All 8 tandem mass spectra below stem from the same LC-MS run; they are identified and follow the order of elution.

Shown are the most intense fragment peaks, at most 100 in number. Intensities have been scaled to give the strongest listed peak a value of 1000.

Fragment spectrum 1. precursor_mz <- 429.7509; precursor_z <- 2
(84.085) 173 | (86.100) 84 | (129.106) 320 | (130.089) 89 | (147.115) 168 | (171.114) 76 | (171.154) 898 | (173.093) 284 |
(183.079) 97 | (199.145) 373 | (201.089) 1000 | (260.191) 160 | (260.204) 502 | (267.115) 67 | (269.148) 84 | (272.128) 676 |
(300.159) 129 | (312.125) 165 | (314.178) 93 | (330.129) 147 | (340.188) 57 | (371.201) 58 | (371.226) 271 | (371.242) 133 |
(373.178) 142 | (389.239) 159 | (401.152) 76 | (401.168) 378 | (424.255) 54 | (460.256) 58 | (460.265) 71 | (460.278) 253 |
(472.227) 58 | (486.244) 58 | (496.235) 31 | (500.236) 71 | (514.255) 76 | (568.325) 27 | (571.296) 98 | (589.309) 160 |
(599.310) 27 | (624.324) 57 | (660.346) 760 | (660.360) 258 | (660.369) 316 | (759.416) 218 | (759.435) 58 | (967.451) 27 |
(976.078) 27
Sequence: VVAEAELK
Probability correct: 99%
Modified residues: none
Explained intensity: 34%
Observed mass: 857.487 Da
Order taken from the database: none
Annotated peaks: 272.128 is internal AEA; 401.168 is internal AEAE; 199.145 is b2; 371.226 is y3-18; 660.360 is y6; 460.278 is y4; 759.416 is y7; 147.115 is y1; 589.309 is y5; 389.239 is y3; 330.129 is internal EAE; 300.159 is internal VAE; 130.089 is y1-17; 599.310 is b6

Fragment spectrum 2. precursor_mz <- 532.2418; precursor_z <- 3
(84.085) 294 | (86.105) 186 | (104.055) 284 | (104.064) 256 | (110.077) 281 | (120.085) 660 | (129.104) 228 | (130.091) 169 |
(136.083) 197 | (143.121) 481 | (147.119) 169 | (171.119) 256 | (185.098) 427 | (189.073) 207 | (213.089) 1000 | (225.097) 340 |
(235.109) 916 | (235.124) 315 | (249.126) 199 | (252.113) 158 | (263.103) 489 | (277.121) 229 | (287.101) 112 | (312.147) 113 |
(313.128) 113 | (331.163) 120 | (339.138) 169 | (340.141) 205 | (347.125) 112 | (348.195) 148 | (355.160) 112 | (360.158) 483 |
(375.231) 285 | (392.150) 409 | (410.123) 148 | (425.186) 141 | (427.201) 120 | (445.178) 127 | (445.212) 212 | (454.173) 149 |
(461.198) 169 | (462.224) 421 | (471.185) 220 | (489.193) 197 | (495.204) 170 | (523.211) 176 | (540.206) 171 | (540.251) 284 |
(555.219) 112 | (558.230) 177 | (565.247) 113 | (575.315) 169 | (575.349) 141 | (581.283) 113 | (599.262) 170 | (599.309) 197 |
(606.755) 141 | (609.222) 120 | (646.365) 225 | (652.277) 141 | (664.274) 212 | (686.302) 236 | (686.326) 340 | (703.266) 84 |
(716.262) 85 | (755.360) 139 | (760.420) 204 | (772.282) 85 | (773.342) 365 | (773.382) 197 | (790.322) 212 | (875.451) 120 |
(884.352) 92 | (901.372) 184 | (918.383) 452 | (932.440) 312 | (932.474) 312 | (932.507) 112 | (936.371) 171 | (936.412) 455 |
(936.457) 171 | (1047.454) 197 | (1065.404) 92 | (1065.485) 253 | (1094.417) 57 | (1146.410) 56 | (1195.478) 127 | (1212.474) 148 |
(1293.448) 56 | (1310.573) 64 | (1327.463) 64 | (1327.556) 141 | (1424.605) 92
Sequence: VAPDFEYSSHNNSK
Probability correct: 90%
Modified residues: none
Explained intensity: 15%
Observed mass: 1593.704 Da
Order taken from the database: V1-A2, F5-E6, S9-H10, N11-K14
Annotated peaks: 936.412 is y8; 462.224 is y4; 773.342 is y7; 686.326 is y6; 664.274 is y11^2+; 445.212 is y4-17; 1047.454 is y9-18; 558.230 is b10-18^2+; 1327.556 is y11; 606.755 is y10^2+; 1195.478 is y10-17; 331.163 is y3-17; 581.283 is y5-18; 1424.605 is y12

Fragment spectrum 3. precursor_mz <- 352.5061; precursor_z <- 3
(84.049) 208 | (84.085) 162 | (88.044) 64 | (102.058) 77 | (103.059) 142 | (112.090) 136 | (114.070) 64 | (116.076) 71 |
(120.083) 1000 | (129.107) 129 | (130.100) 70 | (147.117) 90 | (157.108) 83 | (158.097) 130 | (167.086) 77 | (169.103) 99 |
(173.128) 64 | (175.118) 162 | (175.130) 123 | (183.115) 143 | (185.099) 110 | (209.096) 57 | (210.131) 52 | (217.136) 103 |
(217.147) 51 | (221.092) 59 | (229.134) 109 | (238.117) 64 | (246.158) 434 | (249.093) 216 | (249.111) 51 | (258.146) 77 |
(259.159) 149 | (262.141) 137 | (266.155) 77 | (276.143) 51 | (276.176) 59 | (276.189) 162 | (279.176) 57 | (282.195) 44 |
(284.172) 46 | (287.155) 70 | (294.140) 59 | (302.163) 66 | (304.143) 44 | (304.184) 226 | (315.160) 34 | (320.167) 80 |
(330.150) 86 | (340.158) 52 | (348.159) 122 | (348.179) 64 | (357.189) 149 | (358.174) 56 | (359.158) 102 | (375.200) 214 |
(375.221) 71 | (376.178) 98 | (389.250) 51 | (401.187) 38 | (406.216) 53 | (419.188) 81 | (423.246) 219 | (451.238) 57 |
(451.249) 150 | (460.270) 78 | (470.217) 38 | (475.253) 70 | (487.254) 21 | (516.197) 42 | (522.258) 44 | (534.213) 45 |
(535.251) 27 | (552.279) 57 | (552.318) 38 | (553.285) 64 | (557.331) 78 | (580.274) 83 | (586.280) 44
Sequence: M[+15.9949]TVADFEAR
Probability correct: 90%
Modified residues: oxidation on M1
Explained intensity: 36%
Observed mass: 1054.496 Da
Order taken from the database: M1-T2
Annotated peaks: 120.083 is imm(F); 246.158 is y2; 249.093 is b2; 375.200 is y3; 175.118 is y1; 357.189 is y3-18; 348.159 is b3; 229.134 is y2-17; 330.150 is b3-18; 157.108 is y1-18; 419.188 is b4; 320.167 is a3; 221.092 is a2; 358.174 is y3-17; 534.213 is b5; 522.258 is y4; 401.187 is b4-18

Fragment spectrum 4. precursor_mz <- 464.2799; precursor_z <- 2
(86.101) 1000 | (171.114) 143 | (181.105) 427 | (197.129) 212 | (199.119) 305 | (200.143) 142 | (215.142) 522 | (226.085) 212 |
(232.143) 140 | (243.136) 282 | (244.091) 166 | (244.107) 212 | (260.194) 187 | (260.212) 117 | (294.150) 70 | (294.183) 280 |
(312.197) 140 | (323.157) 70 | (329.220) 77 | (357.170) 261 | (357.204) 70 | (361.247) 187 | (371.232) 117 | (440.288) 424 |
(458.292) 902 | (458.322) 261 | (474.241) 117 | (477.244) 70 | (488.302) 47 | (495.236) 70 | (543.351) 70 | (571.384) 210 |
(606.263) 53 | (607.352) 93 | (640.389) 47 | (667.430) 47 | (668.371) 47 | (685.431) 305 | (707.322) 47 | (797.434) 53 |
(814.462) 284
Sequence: IENIPTIK
Probability correct: 95%
Alternative assignments: IENPITLK, probability 5%
The fragments do not clearly separate these candidates.
Modified residues: none
Explained intensity: 43%
Observed mass: 926.545 Da
Order taken from the database: I7-K8
Annotated peaks, taking the likeliest candidate: 458.292 is y4; 215.142 is a2; 440.288 is y4-18; 685.431 is y6; 814.462 is y7; 243.136 is b2; 357.170 is b3; 571.384 is y5; 260.194 is y2; 361.247 is y3; 797.434 is y7-17; 668.371 is b6

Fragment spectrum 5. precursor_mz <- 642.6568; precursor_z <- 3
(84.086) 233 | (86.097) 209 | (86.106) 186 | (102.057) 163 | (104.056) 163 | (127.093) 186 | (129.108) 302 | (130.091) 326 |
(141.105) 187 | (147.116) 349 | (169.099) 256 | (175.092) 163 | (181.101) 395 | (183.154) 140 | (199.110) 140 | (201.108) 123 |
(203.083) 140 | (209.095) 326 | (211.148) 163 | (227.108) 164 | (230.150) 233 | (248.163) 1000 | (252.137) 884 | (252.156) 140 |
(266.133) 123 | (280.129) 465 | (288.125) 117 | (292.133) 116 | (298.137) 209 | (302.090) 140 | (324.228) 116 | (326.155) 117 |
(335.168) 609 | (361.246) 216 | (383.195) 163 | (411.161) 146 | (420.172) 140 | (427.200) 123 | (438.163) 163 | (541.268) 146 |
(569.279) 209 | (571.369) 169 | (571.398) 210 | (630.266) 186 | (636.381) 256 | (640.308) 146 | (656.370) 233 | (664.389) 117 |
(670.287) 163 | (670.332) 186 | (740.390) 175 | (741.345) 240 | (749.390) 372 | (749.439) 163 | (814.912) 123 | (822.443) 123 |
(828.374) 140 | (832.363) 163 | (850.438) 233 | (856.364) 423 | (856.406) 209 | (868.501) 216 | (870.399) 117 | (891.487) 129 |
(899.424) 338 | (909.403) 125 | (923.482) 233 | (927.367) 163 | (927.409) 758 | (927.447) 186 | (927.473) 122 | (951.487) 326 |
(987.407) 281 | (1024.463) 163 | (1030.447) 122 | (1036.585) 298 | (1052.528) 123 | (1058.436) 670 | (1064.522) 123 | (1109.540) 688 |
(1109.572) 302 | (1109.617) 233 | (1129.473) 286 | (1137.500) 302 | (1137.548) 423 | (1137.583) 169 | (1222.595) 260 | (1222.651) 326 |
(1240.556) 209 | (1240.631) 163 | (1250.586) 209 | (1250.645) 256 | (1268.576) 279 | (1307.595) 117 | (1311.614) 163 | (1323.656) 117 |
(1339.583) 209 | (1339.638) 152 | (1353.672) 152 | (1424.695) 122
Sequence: EPAMGETADRPEAPIITK
Probability correct: 90%
Modified residues: none
Explained intensity: 24%
Observed mass: 1924.949 Da
Order taken from the database: E1-P2, G5-E6, T7-R10, P11-I15
Annotated peaks: 248.163 is y2; 1058.436 is b10; 280.129 is b3-18; 749.390 is y14^2+; 147.116 is y1; 209.095 is b2-18; 1137.500 is b11-18; 656.370 is y12^2+; 230.150 is y2-18; 850.438 is y16^2+; 868.501 is y8; 361.246 is y3; 86.097 is imm(L/I); 298.137 is b3; 740.390 is y14-18^2+; 199.110 is a2; 814.912 is y15^2+; 324.228 is internal PII

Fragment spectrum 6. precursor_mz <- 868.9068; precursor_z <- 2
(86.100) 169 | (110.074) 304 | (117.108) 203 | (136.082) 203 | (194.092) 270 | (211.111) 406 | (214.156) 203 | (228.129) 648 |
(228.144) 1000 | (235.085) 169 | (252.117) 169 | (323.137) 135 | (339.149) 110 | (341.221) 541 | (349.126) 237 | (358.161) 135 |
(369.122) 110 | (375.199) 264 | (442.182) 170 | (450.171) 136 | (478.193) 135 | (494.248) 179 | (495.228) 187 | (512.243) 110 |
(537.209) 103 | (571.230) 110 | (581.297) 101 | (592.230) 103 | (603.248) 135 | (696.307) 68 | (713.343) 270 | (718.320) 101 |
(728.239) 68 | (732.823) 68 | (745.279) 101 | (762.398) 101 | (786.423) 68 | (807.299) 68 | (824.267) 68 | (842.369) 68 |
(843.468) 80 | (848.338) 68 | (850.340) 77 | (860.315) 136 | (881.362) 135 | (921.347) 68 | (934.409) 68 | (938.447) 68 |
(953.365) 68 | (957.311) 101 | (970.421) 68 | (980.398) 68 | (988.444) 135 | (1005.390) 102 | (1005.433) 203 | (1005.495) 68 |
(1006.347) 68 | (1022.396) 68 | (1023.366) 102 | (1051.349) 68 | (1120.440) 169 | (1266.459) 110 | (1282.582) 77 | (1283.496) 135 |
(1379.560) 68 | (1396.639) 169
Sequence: VQIIYDYESNHNNK
Probability correct: 90%
Modified residues: none
Explained intensity: 26%
Observed mass: 1735.799 Da
Order taken from the database: V1-I3, I4-D6, S9-H11, N12-K14
Annotated peaks: 341.221 is b3; 211.111 is b2-17; 110.074 is imm(H); 713.343 is y6; 375.199 is y3; 1005.433 is y8; 495.228 is y4-17; 494.248 is y4-18; 1396.639 is y11; 842.369 is y7; 1379.560 is y11-17; 696.307 is y6-17

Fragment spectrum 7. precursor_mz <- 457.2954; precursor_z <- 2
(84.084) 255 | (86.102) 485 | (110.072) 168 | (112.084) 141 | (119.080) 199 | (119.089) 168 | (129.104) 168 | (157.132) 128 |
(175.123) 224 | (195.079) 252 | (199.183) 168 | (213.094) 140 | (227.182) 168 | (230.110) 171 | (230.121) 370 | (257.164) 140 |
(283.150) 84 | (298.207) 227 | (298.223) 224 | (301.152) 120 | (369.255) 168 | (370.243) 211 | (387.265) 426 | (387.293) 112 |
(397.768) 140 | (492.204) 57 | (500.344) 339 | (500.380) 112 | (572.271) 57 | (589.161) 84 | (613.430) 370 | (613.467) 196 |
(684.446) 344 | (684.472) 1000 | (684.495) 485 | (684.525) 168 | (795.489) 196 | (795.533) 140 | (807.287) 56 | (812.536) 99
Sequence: TQALIIVR
Probability correct: 95%
Modified residues: none
Explained intensity: 40%
Observed mass: 912.576 Da
Order taken from the database: I6-R8
Annotated peaks: 684.472 is y6; 387.265 is y3; 613.430 is y5; 500.344 is y4; 298.207 is internal ALI; 370.243 is y3-17; 795.489 is y7-17; 230.110 is b2; 369.255 is y3-18; 257.164 is y2-17; 301.152 is b3; 812.536 is y7

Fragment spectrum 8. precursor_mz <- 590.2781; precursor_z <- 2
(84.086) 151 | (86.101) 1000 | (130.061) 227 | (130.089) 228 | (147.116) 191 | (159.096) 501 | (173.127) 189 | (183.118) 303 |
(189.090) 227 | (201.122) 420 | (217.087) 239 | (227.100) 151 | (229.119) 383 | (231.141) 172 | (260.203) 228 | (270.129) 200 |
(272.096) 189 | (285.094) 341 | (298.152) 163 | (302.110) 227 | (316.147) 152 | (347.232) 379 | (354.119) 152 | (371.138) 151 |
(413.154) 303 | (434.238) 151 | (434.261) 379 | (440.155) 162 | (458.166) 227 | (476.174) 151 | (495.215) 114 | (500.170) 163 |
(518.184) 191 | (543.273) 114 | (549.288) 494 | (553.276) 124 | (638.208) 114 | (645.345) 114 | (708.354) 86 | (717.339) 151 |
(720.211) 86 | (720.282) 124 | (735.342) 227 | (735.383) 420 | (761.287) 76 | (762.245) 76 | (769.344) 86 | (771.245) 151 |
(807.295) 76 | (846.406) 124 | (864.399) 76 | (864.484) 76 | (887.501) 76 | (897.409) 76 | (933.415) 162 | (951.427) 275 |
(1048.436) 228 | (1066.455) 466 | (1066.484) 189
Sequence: IDSEWDSSIK
Probability correct: 99%
Modified residues: none
Explained intensity: 32%
Observed mass: 1178.542 Da
Order taken from the database: E4-W5, S8-K10
Annotated peaks: 549.288 is y5; 1066.455 is y9; 201.122 is a2; 229.119 is b2; 347.232 is y3; 434.261 is y4; 951.427 is y8; 1048.436 is y9-18; 518.184 is internal DSEW; 933.415 is y8-18; 316.147 is b3; 476.174 is internal WDSS; 717.339 is y6-18; 846.406 is y7-18; 864.399 is y7

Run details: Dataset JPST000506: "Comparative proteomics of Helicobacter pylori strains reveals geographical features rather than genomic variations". Protein digestion was performed with trypsin.